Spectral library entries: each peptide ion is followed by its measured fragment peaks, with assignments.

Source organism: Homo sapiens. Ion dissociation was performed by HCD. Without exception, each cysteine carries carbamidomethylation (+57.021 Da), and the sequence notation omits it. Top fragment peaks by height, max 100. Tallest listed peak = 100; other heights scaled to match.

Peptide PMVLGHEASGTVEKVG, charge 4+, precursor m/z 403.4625
110.07  54 H immonium,
120.08  12,
129.10  37,
130.09  5,
136.08  28,
147.11  6,
153.09  4,
153.10  71,
153.11  4,
158.10  18,
159.11  33,
167.09  15 internal GH-CO,
175.12  57,
178.06  5,
185.16  20,
186.12  6,
187.11  6,
193.10  12,
195.09  33 internal GH,
199.18  6,
201.09  5 internal EA,
201.10  65 a2,
201.12  6 internal TV,
203.10  5,
203.12  62 internal MV-CO,
207.11  4,
229.10  43 b2,
231.12  19 internal MV,
266.16  5 y5++,
283.14  4,
303.21  84,
304.17  19,
308.17  21 y6-NH3++,
316.69  6 y6++,
318.17  13 b6++,
324.13  16 internal GHE,
328.17  17 b3,
345.20  5 y7++,
361.72  6,
368.69  5,
371.86  4 y11+++,
372.19  6,
379.24  4,
382.69  12 b7++,
388.72  21 y8++,
390.86  12 y12+++,
395.16  7,
399.21  12 prec-NH3++++,
409.22  5,
413.22  17,
414.24  15,
415.23  14 y9-H2O++,
418.21  4 b8++,
422.89  4,
424.23  15 y9++,
428.56  20 y13+++,
432.25  100,
437.21  16 internal LGHE,
455.58  6,
461.58  11 y14+++,
461.92  15 y14+++ iso1,
462.24  4,
479.75  19 y10-H2O++,
482.20  5,
482.78  5,
488.76  14 y10++,
490.23  10 b10++,
491.28  23,
498.27  6 b5,
505.59  12,
510.29  5,
512.29  5,
531.32  40 y5,
531.75  13 b11-H2O++,
536.28  5,
547.82  19,
557.29  24 y11++,
568.28  18,
576.79  16 y12-H2O++,
585.79  47 y12++,
607.32  10,
624.83  5,
632.37  6 y6,
633.33  14 y13-H2O++,
639.26  25,
642.33  52 y13++,
649.35  5,
671.38  5 y7-H2O,
689.39  28 y7,
691.87  22 y14++,
708.45  5,
722.43  23,
735.35  4,
758.42  4,
776.42  36 y8,
847.46  31 y9,
959.48  4 y10-NH3,
976.50  37 y10,
979.46  4 b10,
981.47  4
Probability correct: 0.90

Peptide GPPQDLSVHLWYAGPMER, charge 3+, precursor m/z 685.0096
110.07  19 H immonium,
120.08  18,
127.09  100 a2,
129.10  23,
130.07  4,
130.09  5,
134.99  19,
136.08  34 Y immonium,
143.12  4,
147.11  10,
155.08  55 b2,
159.09  11 W immonium,
166.97  9,
173.13  14 internal LS-CO,
175.12  18 y1,
197.13  5,
199.18  6,
201.13  19 internal LS,
210.01  6,
215.14  9,
216.14  4,
226.12  13 internal PQ,
227.18  4,
228.14  7,
229.12  9 internal DL,
243.14  6,
244.09  4 internal QD,
251.15  6 internal HL,
252.14  5 b3,
272.17  4,
277.12  4,
283.15  9,
294.15  4,
341.15  21 internal PQD,
352.05  4,
357.18  4 internal QDL,
389.20  5,
437.73  4,
454.23  11 internal PQDL,
458.11  10,
481.09  4,
509.24  4,
526.82  4,
532.26  8 y4,
589.28  27 y5,
603.33  6,
616.82  5,
622.32  5,
630.31  6 y10++,
630.81  7 y10++ iso1,
633.98  9,
640.33  5 internal PQDLSV,
660.32  33 y6,
665.35  5,
666.34  9,
673.84  7,
674.34  9,
680.36  6,
690.35  4,
698.35  6,
702.40  4,
730.39  11,
730.89  11,
749.39  5,
777.40  18,
779.90  12 y13++,
786.93  7,
787.43  8,
793.42  5,
818.44  4,
823.38  40 y7,
837.42  11 y14++,
842.44  5,
845.42  5,
851.44  9,
851.96  4,
872.94  8,
874.45  5,
890.47  15,
892.45  5 y15-H2O++,
892.93  7 y15-NH3++,
893.43  11 y15-NH3++ iso1,
901.45  8 y15++,
908.47  5,
932.46  12,
940.96  5 y16-H2O++,
941.45  9,
949.97  97 y16++,
951.97  6,
1009.46  57 y8,
1046.56  6,
1076.56  6,
1122.55  27 y9,
1239.62  5,
1259.61  26 y10,
1261.60  8,
1310.65  7,
1358.68  6 y11,
1445.72  9 y12,
1674.83  5
Probability correct: 0.99